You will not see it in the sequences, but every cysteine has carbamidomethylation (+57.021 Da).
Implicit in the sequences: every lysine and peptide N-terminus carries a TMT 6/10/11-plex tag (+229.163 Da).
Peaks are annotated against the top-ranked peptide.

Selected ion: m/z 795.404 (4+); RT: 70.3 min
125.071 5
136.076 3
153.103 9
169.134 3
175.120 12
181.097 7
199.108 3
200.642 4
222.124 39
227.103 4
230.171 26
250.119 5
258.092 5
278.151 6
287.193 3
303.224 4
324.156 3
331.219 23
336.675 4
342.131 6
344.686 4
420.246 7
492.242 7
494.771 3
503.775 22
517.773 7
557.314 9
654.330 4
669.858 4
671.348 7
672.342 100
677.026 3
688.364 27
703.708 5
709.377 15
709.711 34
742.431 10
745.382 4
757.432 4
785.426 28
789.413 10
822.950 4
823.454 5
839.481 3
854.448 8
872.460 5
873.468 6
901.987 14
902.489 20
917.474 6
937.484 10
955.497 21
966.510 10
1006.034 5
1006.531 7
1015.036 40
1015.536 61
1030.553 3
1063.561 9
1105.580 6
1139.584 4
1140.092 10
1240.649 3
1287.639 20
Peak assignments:
y1+	175.120
int(TP-H2O)	181.097
int(TP)	199.108
int(PE)	227.103
cleaved tag	230.171
int(PC)	258.092
a1+	303.224
int(PPE)	324.156
b1+	331.219
int(PED)	342.131
y6++	344.686
y4+	492.242
b3+	557.314
b4-H2O+	654.330
b4+	672.342
y16+++	677.026
y6+	688.364
y17+++	709.377
y17+++ isotope	709.711
int(PEGTK)	742.431
a5+	757.432
b5+	785.426
y7+	789.413
y12++	822.950
y12++ isotope	823.454
int(PPEGTK)	839.481
b6-H2O+	854.448
b6+	872.460
y14++	901.987
y14++ isotope	902.489
y8+	917.474
b7-H3PO4+	955.497
y15++	966.510
y16-H2O++	1006.034
y16-NH3++	1006.531
y16++	1015.036
y16++ isotope	1015.536
y9+	1030.553
y17++	1063.561
y11+	1287.639
Match: TPEDIST(ph)PPEGTKPCLQTPVTSER, strong, 95%
Formula: C127[13C]8H223N32[15N]2O49PS; Matched intensity: 77%; Cleavages seen: 17 of 23; Taxon: Mus musculus; Observed mass: 3177.587 Da; Residues whose order the peaks leave open: P2-E3, G11-T12, P14-C15, P19-V20, T21-E23

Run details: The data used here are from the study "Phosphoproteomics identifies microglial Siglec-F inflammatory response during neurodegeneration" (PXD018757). Species sampled: Mus musculus. Urea lysis, trypsin digestion, TMT 6/10-plex labelling, pTyr IP plus IMAC, pSer/pThr motif IP, high-pH fractionation, Fe-NTA; nanoLC-MS/MS on Q Exactive Plus/HF-X Orbitrap, HCD. Sample conditions: method: TMT labelled, phosphopeptide enrichment, LC-MS/MS. Protease for the digest: trypsin. Precursors were fragmented using HCD.